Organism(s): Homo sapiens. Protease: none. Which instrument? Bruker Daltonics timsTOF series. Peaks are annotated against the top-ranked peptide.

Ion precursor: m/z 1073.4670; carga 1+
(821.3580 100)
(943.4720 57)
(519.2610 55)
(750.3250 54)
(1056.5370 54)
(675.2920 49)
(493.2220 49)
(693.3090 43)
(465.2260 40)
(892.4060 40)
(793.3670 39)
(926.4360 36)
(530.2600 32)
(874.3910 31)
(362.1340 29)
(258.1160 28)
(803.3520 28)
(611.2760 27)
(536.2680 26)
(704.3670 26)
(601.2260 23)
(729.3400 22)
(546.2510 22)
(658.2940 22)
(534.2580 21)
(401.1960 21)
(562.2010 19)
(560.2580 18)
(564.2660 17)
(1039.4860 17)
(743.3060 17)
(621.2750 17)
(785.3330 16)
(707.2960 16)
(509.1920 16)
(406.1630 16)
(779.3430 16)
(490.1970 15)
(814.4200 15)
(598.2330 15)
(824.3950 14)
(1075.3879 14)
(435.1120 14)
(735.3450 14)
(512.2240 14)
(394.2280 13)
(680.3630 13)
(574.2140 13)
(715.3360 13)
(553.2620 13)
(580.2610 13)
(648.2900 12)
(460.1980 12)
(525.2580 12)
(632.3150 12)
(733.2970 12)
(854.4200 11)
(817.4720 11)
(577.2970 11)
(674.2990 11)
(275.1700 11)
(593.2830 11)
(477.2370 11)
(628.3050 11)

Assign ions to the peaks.
493.22 is b4, 564.27 is b5, 693.31 is b6, 750.33 is b7, 821.36 is b8, 892.41 is b9, 546.25 is b5-H2O, 675.29 is b6-H2O, 803.35 is b8-H2O, 874.39 is b9-H2O, 465.23 is a4, 536.27 is a5, 793.37 is a8, 401.20 is internal SELA

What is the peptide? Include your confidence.
YSELAEGAAY
Match probability: 99%

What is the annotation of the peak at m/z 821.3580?
m/z 821.3580 is identified as b8, representing the first 8 residues (YSELAEGA), charge 1+.

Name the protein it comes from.
TANK-binding kinase 1-binding protein 1 (TBKBP1, A7MCY6), residues 462 to 471.